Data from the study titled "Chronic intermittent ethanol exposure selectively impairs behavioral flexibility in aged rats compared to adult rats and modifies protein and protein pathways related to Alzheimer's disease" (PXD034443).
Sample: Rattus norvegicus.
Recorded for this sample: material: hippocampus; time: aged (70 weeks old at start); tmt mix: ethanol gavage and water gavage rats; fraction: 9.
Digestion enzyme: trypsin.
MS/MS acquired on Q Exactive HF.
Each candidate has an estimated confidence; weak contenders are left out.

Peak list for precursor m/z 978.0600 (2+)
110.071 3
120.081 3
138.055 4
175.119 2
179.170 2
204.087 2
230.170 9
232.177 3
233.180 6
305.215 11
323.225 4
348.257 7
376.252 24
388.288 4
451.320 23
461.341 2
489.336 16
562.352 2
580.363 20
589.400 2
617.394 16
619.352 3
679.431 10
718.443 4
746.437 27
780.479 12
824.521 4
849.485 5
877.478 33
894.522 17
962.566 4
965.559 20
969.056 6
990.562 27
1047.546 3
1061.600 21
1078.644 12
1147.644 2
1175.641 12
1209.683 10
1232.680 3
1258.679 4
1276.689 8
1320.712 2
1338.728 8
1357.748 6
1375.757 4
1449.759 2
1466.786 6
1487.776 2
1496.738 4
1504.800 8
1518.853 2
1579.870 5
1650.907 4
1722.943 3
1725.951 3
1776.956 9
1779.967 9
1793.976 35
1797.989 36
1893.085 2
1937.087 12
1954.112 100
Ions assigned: whole tag at 305.215 | a1 at 348.257 | b1 at 376.252 | y1 at 451.320 | a2 at 461.341 | b2 at 489.336 | y2-H2O at 562.352 | y2 at 580.363 | a3 at 589.400 | b3 at 617.394 | y3 at 679.431 | a4 at 718.443 | b4 at 746.437 | y4 at 780.479 | a5 at 849.485 | b5 at 877.478 | y5 at 894.522 | a6 at 962.566 | y6 at 965.559 | precursor-H2O(2+) at 969.056 | b6 at 990.562 | b7 at 1061.600 | y7 at 1078.644 | a8 at 1147.644 | b8 at 1175.641 | y8 at 1209.683 | b9-H2O at 1258.679 | b9 at 1276.689 | y9-H2O at 1320.712 | y9 at 1338.728 | b10-H2O at 1357.748 | b10 at 1375.757 | y10-NH3 at 1449.759 | y10 at 1466.786 | b11-NH3 at 1487.776 | b11 at 1504.800 | y11 at 1579.870
Suggested sequence: (tmtpro)-ALQEMLANTVEK(tmtpro)
Match probability: 99%
Lower-ranked matches: none in contention
Elemental formula: C73[13C]14H149N17[15N]4O26S
Theoretical neutral mass: 1954.1054 Da
Error: +0.0 ppm
Intensity explained: 59%
Cleavages seen: 11 of 11
Measured neutral mass: 1954.105 Da
Residues whose order the peaks leave open: none